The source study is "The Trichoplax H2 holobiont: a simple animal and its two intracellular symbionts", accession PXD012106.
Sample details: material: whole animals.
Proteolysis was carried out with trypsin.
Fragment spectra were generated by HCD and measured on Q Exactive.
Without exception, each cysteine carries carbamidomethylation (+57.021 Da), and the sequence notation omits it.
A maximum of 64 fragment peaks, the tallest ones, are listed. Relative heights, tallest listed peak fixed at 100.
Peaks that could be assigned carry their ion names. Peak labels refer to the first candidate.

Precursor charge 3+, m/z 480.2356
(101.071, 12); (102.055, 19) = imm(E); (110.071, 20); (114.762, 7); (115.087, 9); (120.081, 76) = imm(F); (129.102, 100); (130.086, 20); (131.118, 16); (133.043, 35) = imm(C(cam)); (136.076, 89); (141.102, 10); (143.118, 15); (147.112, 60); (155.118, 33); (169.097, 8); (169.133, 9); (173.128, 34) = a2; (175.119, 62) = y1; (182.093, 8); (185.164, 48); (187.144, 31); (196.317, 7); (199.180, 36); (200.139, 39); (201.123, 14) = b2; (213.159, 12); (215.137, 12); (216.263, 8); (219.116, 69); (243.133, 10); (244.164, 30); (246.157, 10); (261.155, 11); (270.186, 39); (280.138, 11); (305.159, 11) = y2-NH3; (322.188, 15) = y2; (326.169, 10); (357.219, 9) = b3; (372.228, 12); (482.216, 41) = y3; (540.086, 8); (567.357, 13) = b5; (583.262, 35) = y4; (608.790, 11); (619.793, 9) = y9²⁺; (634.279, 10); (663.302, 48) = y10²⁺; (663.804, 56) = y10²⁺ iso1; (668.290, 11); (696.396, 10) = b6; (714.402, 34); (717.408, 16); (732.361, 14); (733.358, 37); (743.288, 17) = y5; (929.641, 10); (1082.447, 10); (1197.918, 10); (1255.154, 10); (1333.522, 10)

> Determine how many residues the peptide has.
Its length is 11 residues.

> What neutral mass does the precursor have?
With 1.00728 as the proton mass, (m/z − 1.00728) × 3 = 1437.685 Da.

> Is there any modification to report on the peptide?
None to report.

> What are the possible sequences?
LSRPLECTCFR (almost certain)

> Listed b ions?
b2, b3, b5 and b6.

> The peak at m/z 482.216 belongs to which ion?
mz=482.216; ion=y3; description=the last 3 residues (CFR), charge 1+